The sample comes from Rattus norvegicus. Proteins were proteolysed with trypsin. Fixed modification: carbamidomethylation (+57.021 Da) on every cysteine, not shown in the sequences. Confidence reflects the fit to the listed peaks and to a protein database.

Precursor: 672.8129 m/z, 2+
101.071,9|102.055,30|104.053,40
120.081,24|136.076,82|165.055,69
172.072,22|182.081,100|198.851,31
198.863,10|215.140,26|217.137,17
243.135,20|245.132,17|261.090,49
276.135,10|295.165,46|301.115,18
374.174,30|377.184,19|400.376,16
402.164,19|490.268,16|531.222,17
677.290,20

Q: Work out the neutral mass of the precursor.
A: Subtract 1.00728 from the m/z and multiply the result by 2: 1343.611 Da.

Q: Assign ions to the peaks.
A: 182.081 = y1+ | 136.076 = imm. Y | 261.090 = ME internal | 295.165 = y2+ | 104.053 = imm. M | 374.174 = LME internal | 102.055 = imm. E | 215.140 = EL-CO internal | 120.081 = imm. F | 172.072 = b2+ | 677.290 = b6+ | 243.135 = EL internal | 402.164 = b4+ | 377.184 = TFQ internal | 301.115 = b3+ | 531.222 = b5-H2O+ | 217.137 = LM-CO internal | 245.132 = LM internal | 490.268 = TFQL internal | 276.135 = FQ internal | 101.071 = imm. Q

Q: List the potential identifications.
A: NGETFQLMELY
Confidence: near certain, 99%
Other contenders: none in contention

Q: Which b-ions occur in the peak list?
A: b2, b3, b4 and b6.

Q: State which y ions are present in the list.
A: y1 and y2.

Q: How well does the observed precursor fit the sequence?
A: Theory gives m/z 672.8107; the error is then +3.3 ppm.